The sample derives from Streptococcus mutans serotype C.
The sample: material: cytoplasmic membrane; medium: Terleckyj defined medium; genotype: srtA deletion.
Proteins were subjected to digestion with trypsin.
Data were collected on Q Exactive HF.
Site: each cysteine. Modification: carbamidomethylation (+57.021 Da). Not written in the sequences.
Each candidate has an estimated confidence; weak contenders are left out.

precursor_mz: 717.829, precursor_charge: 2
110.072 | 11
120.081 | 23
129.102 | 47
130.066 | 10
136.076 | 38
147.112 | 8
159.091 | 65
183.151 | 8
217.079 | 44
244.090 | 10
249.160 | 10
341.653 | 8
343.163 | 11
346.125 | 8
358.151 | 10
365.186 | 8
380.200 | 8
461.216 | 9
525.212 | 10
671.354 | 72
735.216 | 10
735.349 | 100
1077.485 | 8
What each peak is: [(735.349, "y6+"), (671.354, "y6-CH4SO+"), (159.091, "imm W"), (129.102, "y1-H2O+"), (525.212, "y4+"), (358.151, "b3+"), (461.216, "y4-CH4SO+"), (365.186, "y3+"), (147.112, "y1+")]
Top candidate: NGWDNLPICM[+15.9949]AK - highly likely, 90%
PTMs: oxidation on M10 | Elemental formula: C61H95N17O19S2 | Theoretical neutral mass: 1433.6432 Da | Matched intensity: 62% | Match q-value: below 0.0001 | Source protein: Formate--tetrahydrofolate ligase (fhs, Q59925) | Protein positions: 477-488 | Protein's organism: Streptococcus mutans | Observed mass: 1433.643 Da | Order taken from the database: N1-W3, D4-L6, P7-I8, M10-A11